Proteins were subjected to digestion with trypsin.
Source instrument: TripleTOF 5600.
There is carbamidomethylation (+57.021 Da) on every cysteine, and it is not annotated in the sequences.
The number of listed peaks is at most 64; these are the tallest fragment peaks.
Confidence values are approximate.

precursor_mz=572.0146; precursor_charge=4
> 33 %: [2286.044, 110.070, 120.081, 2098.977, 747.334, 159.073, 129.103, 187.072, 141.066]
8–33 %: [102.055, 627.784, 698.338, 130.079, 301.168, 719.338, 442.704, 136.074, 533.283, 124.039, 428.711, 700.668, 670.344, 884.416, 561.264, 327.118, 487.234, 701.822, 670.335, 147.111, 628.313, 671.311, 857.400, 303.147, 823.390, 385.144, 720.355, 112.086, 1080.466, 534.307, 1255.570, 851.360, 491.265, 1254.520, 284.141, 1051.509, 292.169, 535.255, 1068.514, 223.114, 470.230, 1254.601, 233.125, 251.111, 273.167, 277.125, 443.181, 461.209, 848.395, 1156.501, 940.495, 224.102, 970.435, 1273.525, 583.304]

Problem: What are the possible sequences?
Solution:
#1 GESGRPYHFGEESYREWAK (99%)

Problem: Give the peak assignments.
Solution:
110.070  Imm-H
120.081  Imm-F
2098.977  y17
747.334  b7
129.103  y1-H2O
187.072  b2
102.055  Imm-E
627.784  y10^2
442.704  b8^2
136.074  Imm-Y
884.416  b8
487.234  b5
147.111  y1
671.311  y16^3
112.086  Imm-R-NH3
1068.514  y8
470.230  y7^2

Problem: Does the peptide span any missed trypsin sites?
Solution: After R15; 1 in total.

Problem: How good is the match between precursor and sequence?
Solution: Theoretical m/z 572.0147; mass error -0.2 ppm.